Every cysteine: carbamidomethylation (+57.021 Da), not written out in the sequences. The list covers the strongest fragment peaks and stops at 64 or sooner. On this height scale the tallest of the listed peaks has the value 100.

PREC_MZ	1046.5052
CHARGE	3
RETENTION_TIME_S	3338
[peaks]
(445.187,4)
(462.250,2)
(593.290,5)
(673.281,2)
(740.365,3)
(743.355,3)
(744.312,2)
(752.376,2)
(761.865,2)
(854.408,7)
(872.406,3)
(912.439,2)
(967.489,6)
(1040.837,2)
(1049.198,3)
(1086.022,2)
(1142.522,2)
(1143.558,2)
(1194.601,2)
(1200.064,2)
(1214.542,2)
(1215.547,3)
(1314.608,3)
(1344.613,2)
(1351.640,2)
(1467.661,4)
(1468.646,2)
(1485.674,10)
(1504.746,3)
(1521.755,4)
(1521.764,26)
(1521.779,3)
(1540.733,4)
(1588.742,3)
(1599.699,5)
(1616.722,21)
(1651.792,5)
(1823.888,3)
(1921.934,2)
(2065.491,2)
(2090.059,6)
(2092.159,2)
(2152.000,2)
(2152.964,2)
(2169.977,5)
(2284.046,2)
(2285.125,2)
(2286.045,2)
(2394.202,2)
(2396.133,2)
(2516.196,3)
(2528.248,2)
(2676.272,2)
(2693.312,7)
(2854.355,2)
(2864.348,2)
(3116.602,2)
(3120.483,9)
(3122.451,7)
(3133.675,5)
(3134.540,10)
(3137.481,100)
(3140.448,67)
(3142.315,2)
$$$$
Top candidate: GIGGCPMAKDDLVGNMPTEQVINFMSVEK
Certainty: very strong
Modifications: only the fixed ones | Chemical formula: C133H217N35O44S4 | Precursor mass error: +7.5 ppm | Intensity explained: 60% | Cleavages seen: 15 of 28 | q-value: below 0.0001 | Observed mass: 3136.494 Da | Stretches of unproven order: I2-C5, P6-M7, D10-L12, G14-N15, P17-E19, Q20-V21, S26-K29
Annotation:
462.25 → y(4)
593.29 → y(5) +M
740.37 → y(6) +F
854.41 → y(7) +N
967.49 → y(8) +I
1194.60 → y(10) +QV
1521.76 → y(13) +PTE
1823.89 → y(16) +GNM
912.44 → y(16) 2+
2394.20 → y(21)
2693.31 → y(24) +PMA
1540.73 → y(28) 2+
445.19 → b(5)
673.28 → b(7) +PM
744.31 → b(8) +A
872.41 → b(9) +K
1215.55 → b(12) +DDL
1314.61 → b(13) +V
1485.67 → b(15) +GN
743.36 → b(15) 2+
1616.72 → b(16) +M
1086.02 → b(21) 2+
2284.05 → b(22) +I
1142.52 → b(22) 2+
2676.27 → b(25) +NFM
1504.75 → y(13)-NH3
752.38 → y(13)-H2O 2+
1467.66 → b(15)-H2O
1468.65 → b(15)-NH3
1599.70 → b(16)-NH3
2152.96 → b(21)-H2O
1040.84 → precursor-NH3 3+
3137.48 → precursor

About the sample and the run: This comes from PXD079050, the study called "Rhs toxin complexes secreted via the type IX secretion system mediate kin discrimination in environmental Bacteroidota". Species of origin: Chryseobacterium nematophagum. Sample conditions: material: culture supernatant (secreted proteins); time: overnight culture; extract: TCA precipitation. Proteins were subjected to digestion with trypsin. Mass spectrometer used: timsTOF HT.